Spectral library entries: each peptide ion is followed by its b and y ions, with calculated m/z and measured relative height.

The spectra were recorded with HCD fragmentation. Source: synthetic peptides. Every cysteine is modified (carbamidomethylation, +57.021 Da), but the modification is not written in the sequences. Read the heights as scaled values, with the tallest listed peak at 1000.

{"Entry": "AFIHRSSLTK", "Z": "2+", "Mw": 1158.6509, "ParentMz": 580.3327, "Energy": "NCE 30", "peaks": [[147.113, 820, "y1"], [219.113, 560, "b2"], [248.160, 670, "y2"], [361.245, 60, "y3"], [400.214, 230, "b7^2"], [414.738, 490, "y7^2"], [448.277, 40, "y4"], [456.756, 170, "b8^2"], [469.256, 40, "b4"], [471.280, 1000, "y8^2"], [507.280, 370, "b9^2"], [535.309, 180, "y5"], [544.814, 400, "y9^2"], [625.357, 140, "b5"], [691.410, 300, "y6"], [799.421, 210, "b7"], [828.469, 960, "y7"], [912.505, 640, "b8"], [941.553, 540, "y8"], [1013.553, 340, "b9"]]}

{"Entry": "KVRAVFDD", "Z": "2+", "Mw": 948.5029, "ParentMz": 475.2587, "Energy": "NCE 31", "peaks": [[134.045, 863, "y1"], [249.072, 977, "y2"], [277.692, 273, "b5^2"], [351.227, 477, "b6^2"], [384.272, 159, "b3"], [396.140, 136, "y3"], [408.740, 819, "b7^2"], [455.309, 182, "b4"], [554.377, 1000, "b5"], [701.446, 954, "b6"], [722.347, 659, "y6"], [816.473, 637, "b7"], [821.415, 977, "y7"]]}

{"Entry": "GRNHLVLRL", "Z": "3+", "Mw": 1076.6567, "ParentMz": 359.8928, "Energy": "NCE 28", "peaks": [[214.130, 30, "b2"], [233.119, 240, "b4^2"], [288.203, 150, "y2"], [289.662, 130, "b5^2"], [328.173, 110, "b3"], [339.196, 30, "b6^2"], [375.753, 20, "y6^2"], [401.287, 410, "y3"], [465.232, 920, "b4"], [500.355, 1000, "y4"], [578.316, 40, "b5"], [613.440, 230, "y5"]]}

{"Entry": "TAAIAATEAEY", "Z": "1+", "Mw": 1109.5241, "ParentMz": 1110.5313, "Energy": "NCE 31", "peaks": [[173.092, 330, "b2"], [244.129, 1000, "b3"], [357.213, 470, "b4"], [428.250, 510, "b5"], [499.287, 270, "b6"], [729.378, 140, "b8"], [929.457, 150, "b10"]]}

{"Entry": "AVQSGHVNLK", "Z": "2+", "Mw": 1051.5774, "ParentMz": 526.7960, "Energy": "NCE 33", "peaks": [[147.113, 1000, "y1"], [171.113, 360, "b2"], [299.171, 230, "b3"], [374.240, 220, "y3"], [441.743, 160, "y8^2"], [473.308, 150, "y4"], [491.277, 170, "y9^2"], [667.389, 200, "y6"], [754.421, 850, "y7"], [793.395, 160, "b8"], [882.479, 270, "y8"]]}

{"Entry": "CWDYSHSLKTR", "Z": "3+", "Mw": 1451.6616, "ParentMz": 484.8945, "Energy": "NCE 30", "peaks": [[175.119, 90, "y1"], [276.167, 70, "y2"], [302.692, 40, "y5^2"], [347.117, 60, "b2"], [371.222, 170, "y6^2"], [404.262, 100, "y3"], [414.738, 220, "y7^2"], [425.153, 30, "b6^2"], [462.144, 50, "b3"], [468.669, 10, "b7^2"], [496.270, 350, "y8^2"], [517.346, 130, "y4"], [553.783, 1000, "y9^2"], [604.378, 370, "y5"], [646.823, 270, "y10^2"], [741.437, 100, "y6"], [828.469, 80, "y7"], [991.532, 20, "y8"]]}

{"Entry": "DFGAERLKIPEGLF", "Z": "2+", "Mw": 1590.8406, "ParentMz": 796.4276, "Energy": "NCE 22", "peaks": [[166.086, 40, "y1"], [279.170, 20, "y2"], [320.124, 20, "b3"], [391.161, 20, "b4"], [562.287, 1000, "y5"], [564.314, 20, "b10^2"], [628.835, 260, "b11^2"], [657.346, 150, "b12^2"], [665.380, 50, "y12^2"], [675.371, 140, "y6"], [676.305, 10, "b6"], [713.888, 730, "b13^2"], [738.914, 590, "y13^2"], [789.389, 70, "b7"], [917.484, 160, "b8"], [1030.568, 720, "b9"], [1072.651, 20, "y9"]]}

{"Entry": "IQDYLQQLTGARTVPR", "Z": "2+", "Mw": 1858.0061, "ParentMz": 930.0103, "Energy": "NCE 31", "peaks": [[242.150, 62, "b2"], [272.172, 188, "y2"], [357.177, 125, "b3"], [520.240, 125, "b4"], [751.926, 1000, "y13^2"], [809.439, 125, "y14^2"]]}

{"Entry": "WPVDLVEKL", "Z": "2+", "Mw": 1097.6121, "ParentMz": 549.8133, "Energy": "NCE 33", "peaks": [[132.102, 140, "y1"], [260.197, 530, "y2"], [284.139, 150, "b2"], [383.208, 160, "b3"], [389.239, 330, "y3"], [456.774, 660, "y8^2"], [488.308, 300, "y4"], [498.235, 80, "b4"], [601.392, 220, "y5"], [611.319, 80, "b5"], [710.387, 90, "b6"], [716.419, 520, "y6"], [815.487, 310, "y7"], [839.430, 90, "b7"], [912.540, 1000, "y8"], [967.525, 30, "b8"]]}

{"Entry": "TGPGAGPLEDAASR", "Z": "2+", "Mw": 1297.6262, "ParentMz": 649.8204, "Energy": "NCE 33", "peaks": [[159.076, 30, "b2"], [175.119, 40, "y1"], [262.151, 40, "y2"], [313.151, 70, "b4"], [333.188, 30, "y3"], [384.188, 110, "b5"], [404.225, 200, "y4"], [429.719, 80, "y8^2"], [441.209, 40, "b6"], [458.230, 50, "y9^2"], [493.749, 10, "y10^2"], [519.252, 140, "y5"], [522.259, 20, "y11^2"], [570.786, 990, "y12^2"], [599.297, 130, "y13^2"], [648.295, 120, "y6"], [761.379, 40, "y7"], [858.432, 630, "y8"], [915.453, 1000, "y9"], [986.490, 260, "y10"], [1043.512, 310, "y11"], [1140.564, 40, "y12"]]}

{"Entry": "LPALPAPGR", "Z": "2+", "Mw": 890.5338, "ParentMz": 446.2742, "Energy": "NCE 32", "peaks": [[175.119, 20, "y1"], [211.144, 130, "b2"], [249.145, 40, "y5^2"], [282.181, 410, "b3"], [329.193, 60, "y3"], [389.732, 40, "y8^2"], [400.230, 40, "y4"], [497.283, 1000, "y5"], [610.367, 140, "y6"], [681.404, 260, "y7"], [778.457, 90, "y8"]]}